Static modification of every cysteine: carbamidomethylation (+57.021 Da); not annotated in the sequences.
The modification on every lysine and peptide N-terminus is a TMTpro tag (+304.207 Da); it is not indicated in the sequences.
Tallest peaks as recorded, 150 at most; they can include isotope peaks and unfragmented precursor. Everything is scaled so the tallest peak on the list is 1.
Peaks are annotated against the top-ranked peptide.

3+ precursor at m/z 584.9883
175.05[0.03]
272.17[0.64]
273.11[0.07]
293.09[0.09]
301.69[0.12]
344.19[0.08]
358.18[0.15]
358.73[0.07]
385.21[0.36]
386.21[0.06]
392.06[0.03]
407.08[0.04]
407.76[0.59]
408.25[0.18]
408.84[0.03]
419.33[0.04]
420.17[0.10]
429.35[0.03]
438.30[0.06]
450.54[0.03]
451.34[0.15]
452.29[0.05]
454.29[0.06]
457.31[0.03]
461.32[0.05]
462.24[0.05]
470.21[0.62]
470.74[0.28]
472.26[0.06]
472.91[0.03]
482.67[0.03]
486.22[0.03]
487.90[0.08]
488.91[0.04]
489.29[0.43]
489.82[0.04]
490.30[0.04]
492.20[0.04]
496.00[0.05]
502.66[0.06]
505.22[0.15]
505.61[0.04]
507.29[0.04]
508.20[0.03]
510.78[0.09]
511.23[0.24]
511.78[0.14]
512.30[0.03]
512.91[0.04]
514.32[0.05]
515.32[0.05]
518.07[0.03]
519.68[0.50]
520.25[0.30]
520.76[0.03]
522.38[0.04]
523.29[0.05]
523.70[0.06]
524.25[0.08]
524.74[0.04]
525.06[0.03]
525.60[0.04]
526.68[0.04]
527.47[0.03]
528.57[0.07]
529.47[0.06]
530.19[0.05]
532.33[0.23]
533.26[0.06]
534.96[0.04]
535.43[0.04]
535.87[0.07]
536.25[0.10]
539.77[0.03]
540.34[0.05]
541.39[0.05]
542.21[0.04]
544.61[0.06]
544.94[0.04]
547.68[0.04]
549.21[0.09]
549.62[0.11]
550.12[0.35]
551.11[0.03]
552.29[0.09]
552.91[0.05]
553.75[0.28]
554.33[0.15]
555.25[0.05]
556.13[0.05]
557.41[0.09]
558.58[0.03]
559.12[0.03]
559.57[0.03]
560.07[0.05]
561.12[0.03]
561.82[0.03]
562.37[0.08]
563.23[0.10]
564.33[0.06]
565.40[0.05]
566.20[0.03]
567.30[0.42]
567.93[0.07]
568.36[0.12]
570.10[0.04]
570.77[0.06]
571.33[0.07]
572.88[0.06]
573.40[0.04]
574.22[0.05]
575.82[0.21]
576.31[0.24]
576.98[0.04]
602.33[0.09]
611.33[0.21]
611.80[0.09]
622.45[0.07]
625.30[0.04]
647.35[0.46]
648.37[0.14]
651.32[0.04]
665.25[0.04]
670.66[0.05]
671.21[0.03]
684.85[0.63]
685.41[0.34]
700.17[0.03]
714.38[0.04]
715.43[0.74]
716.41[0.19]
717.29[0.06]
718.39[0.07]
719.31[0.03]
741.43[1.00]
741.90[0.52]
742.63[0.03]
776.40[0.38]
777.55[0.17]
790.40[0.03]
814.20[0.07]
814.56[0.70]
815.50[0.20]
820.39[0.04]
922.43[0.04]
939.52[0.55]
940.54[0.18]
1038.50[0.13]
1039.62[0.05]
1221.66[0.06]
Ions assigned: 175.05 y1 +R, 272.17 y2 +P, 385.21 y3 +L, 532.33 y4 +F, 647.35 y5 +D, 776.40 y6 +E, 939.52 y7 +Y, 470.21 y7(2+), 1038.50 y8 +V, 519.68 y8(2+), 576.31 y9(2+) +I, 505.22 b2 +AE, 602.33 b3 +P, 301.69 b3(2+), 715.43 b4 +I, 358.18 b4(2+), 814.56 b5 +V, 489.29 b6(2+) +Y, 553.75 b7(2+) +E, 1221.66 b8 +D, 611.33 b8(2+), 684.85 b9(2+) +F, 741.43 b10(2+) +L, 510.78 y8-H2O(2+), 386.21 y3 isotope, 533.26 y4 isotope, 648.37 y5 isotope, 716.41 b4 isotope, 777.55 y6 isotope, 815.50 b5 isotope, 940.54 y7 isotope, 1039.62 y8 isotope
Top candidate: AEPIVYEDFLPR
Certainty: confident
Modified residues: only the fixed ones
Share of listed intensity explained: 52%
Backbone bonds with an ion: 10 of 11
Source protein: 2-oxoadipate dioxygenase/decarboxylase (KY5_7873c, A0A291QME2)
Residues: 360-371
Organism: Streptomyces formicae

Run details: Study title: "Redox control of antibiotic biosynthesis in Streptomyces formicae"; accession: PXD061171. Sample source (organism): Streptomyces formicae. Experimental condition: material: whole-cell biomass; medium: SFM agar; time: 5 days growth. Proteolysis: trypsin. Instrument and fragmentation method: Orbitrap Eclipse, CID. Fragment m/z values are accurate only to about 0.5.